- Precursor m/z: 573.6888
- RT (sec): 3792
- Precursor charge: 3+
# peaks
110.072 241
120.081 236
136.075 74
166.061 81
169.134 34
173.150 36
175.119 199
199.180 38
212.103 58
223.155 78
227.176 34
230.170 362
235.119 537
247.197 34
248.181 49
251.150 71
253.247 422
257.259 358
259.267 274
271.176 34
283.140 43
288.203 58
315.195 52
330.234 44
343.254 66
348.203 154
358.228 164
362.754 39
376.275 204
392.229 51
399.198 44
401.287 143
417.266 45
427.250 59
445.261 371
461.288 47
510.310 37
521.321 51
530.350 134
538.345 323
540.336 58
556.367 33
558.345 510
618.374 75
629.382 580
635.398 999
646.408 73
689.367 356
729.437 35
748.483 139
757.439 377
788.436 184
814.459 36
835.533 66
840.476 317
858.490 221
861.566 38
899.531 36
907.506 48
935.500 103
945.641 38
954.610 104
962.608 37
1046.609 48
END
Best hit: [TMT6plex]-QSLAQTLIPHILR (0.99)
Modifications: a TMT 6/10/11-plex tag on the N-terminus
Mass error: +2.3 ppm
Explained intensity: 66%
Cleavages seen: 12 of 12
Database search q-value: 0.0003
Peak assignments: {"110.072": "imm H", "175.119": "y1", "199.180": "LI-CO internal", "223.155": "HI-CO internal", "227.176": "LI internal", "230.170": "tag ion", "235.119": "PH internal", "251.150": "HI internal", "271.176": "y2-NH3", "288.203": "y2", "330.234": "a1", "348.203": "IPH internal", "358.228": "b1", "401.287": "y3", "417.266": "a2", "427.250": "b2-H2O", "445.261": "b2", "461.288": "LIPH internal", "521.321": "y4-NH3", "530.350": "a3", "538.345": "y4", "540.336": "b3-H2O", "558.345": "b3", "618.374": "y5-NH3", "629.382": "b4", "635.398": "y5", "748.483": "y6", "757.439": "b5", "840.476": "b6-H2O", "858.490": "b6", "861.566": "y7", "962.608": "y8"}

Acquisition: Sample: Lathyrus oleraceus subsp. oleraceus. Conditions of this sample: material: seed protein isolate. For digestion, trypsin was used. Mass spectrometer used: Q Exactive.